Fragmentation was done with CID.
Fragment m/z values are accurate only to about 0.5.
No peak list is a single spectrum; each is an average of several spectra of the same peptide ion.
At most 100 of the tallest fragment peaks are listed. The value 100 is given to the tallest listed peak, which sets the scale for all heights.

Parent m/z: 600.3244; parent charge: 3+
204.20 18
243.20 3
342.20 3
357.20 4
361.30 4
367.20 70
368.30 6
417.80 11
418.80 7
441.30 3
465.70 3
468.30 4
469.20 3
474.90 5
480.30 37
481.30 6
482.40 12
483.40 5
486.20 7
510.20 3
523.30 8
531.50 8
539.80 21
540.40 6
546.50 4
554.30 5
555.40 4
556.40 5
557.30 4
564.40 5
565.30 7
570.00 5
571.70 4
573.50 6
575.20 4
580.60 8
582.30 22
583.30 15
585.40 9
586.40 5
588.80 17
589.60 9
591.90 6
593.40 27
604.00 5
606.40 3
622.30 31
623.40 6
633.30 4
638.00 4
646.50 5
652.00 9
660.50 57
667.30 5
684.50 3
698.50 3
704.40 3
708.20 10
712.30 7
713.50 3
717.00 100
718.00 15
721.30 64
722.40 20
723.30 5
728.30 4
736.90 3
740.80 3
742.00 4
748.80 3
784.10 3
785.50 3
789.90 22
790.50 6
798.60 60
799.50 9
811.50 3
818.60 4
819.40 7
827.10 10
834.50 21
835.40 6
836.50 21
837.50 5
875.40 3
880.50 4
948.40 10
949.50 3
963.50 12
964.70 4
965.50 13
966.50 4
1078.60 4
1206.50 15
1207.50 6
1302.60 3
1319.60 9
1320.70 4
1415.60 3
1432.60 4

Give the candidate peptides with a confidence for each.
DPNPVVVLENEILYGK
Est. probability: 99%
Alternative assignments: none in contention

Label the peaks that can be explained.
mz,ion
204.20,y2
367.20,y3
480.30,y4
593.40,y5
722.40,y6
836.50,y7
965.50,y8
1078.60,y9
736.90,y13^2+
523.30,b5
622.30,b6
721.30,b7
834.50,b8
417.80,b8^2+
963.50,b9
482.40,b9^2+
1206.50,b11
1319.60,b12
660.50,b12^2+
717.00,b13^2+
798.60,b14^2+
827.10,b15^2+
819.40,y7-NH3
789.90,b14-H2O^2+ or b14-NH3^2+
368.30,y3 iso1
481.30,y4 iso1
623.40,b6 iso1
723.30,y6 iso1
835.40,b8 iso1
837.50,y7 iso1
966.50,y8 iso1
1207.50,b11 iso1
1320.70,b12 iso1

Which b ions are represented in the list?
b5, b6, b7, b8, b9, b11, b12, b13, b14 and b15.

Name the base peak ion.
The ion observed at m/z 717.00 is b13^2+. It represents the first 13 residues (DPNPVVVLENEIL), charge 2+.

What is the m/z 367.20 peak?
Ion y3 is the peak at m/z 367.20: the last 3 residues (YGK), charge 1+.

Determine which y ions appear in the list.
y2, y3, y4, y5, y6, y7, y8, y9 and y13.